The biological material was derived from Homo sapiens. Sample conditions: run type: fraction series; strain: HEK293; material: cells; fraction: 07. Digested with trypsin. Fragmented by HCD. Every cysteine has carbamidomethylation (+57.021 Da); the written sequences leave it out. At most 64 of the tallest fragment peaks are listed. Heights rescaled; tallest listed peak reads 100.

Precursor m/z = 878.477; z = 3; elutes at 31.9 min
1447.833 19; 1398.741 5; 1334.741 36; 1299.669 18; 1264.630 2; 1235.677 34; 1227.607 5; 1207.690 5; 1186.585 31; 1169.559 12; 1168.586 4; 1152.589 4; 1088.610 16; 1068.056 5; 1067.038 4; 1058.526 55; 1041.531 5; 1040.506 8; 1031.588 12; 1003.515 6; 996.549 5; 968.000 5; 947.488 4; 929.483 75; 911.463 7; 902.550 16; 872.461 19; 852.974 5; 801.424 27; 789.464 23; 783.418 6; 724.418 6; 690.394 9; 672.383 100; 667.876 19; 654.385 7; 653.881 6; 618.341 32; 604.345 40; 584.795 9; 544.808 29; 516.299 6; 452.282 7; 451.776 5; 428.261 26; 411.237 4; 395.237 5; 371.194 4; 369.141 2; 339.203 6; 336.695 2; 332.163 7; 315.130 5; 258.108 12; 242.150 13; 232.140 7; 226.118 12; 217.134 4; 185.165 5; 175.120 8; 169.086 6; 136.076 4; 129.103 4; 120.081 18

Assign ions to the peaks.
120.081 (immonium F), 175.120 (y_1), 226.118 (b_2), 232.140 (y_2), 242.150 (internal QI), 258.108 (internal QE), 315.130 (internal QEG), 336.695 (y_6^2), 339.203 (b_3), 371.194 (internal IQE), 395.237 (b_7^2), 411.237 (y_4-NH3), 428.261 (y_4), 451.776 (b_8^2), 452.282 (b_4), 516.299 (b_9^2), 544.808 (b_10^2), 584.795 (y_11-H2O^2), 618.341 (b_11^2), 667.876 (b_12^2), 672.383 (y_6), 690.394 (b_6), 724.418 (b_13^2), 783.418 (y_7-H2O), 789.464 (b_7), 801.424 (y_7), 852.974 (b_15^2), 872.461 (y_8), 902.550 (b_8), 929.483 (y_9), 1031.588 (b_9), 1058.526 (y_10), 1088.610 (b_10), 1169.559 (y_11-NH3), 1186.585 (y_11), 1207.690 (a_11), 1235.677 (b_11), 1299.669 (y_12), 1334.741 (b_12), 1398.741 (y_13), 1447.833 (b_13)

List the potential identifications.
PQILTHVIEGFVIQEGAEPFPVGR - 99%

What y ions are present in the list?
y1, y2, y4, y6, y7, y8, y9, y10, y11, y12 and y13.